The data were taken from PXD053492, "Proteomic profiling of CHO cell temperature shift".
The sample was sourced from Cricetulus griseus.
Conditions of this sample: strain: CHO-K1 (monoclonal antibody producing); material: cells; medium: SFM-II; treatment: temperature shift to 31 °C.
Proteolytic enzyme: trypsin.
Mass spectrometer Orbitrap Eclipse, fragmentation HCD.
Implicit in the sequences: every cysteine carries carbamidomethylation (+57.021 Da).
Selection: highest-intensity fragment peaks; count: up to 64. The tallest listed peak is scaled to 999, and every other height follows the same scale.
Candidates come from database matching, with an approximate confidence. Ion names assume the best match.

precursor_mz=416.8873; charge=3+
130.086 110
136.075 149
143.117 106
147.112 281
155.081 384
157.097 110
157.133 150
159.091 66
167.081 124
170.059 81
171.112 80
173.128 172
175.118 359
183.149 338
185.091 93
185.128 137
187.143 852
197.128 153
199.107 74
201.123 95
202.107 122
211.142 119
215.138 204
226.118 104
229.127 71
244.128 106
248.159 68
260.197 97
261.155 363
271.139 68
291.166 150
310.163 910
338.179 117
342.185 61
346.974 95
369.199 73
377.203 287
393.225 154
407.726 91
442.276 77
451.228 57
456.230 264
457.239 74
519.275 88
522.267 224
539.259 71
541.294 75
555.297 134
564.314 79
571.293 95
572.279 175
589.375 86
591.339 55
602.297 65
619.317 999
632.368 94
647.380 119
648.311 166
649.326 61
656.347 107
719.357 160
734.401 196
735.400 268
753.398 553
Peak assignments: y1 at 175.118, y3 at 369.199, y4 at 456.230, y5 at 555.297, y6 at 656.347, y7 at 753.398, y7++ at 377.203, b2 at 155.081, int(VSG-H2O) at 226.118, int(VSG) at 244.128, int(MPL) at 342.185
Assignment: GPMPLPTVSGHR (99%)
Mods: none
Formula: C54H89N17O15S
Mass error: -3.5 ppm
Matched intensity: 21%
Bonds covered: 7 of 11
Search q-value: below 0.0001
Precursor neutral mass: 1247.640 Da
Residues the ladder does not order: G1-P2, M3-L5, G10-H11